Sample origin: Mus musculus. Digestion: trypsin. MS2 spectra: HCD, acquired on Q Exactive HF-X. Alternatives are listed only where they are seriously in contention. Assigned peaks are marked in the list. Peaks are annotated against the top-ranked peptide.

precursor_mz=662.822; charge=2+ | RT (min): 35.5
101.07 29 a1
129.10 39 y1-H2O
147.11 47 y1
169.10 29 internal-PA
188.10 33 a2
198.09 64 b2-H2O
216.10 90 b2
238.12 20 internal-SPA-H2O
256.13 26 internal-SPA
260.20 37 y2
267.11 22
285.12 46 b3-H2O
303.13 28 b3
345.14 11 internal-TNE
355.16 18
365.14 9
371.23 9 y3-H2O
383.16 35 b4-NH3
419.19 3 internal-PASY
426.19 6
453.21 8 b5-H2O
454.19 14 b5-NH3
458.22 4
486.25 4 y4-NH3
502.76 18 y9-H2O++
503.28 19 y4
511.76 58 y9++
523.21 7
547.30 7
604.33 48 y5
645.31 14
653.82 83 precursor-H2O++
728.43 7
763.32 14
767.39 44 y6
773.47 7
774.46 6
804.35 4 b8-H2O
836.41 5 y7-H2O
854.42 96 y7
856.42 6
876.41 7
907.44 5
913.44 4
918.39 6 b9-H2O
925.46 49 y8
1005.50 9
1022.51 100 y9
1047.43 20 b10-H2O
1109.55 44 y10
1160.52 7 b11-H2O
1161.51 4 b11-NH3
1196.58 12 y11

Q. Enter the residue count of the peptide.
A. It has 12 residues.

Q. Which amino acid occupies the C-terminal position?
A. The residue is lysine (K).

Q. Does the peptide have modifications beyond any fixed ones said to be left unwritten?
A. No, none.

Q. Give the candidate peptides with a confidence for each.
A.
1. QSSPASYTNELK (almost certain)

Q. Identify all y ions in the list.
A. y1, y2, y4, y5, y6, y7, y8, y9, y10 and y11.

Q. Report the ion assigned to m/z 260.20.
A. That peak, m/z 260.20, is y2: the last 2 residues (LK), charge 1+.

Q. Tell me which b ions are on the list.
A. b2 and b3.

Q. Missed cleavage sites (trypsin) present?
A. No missed sites.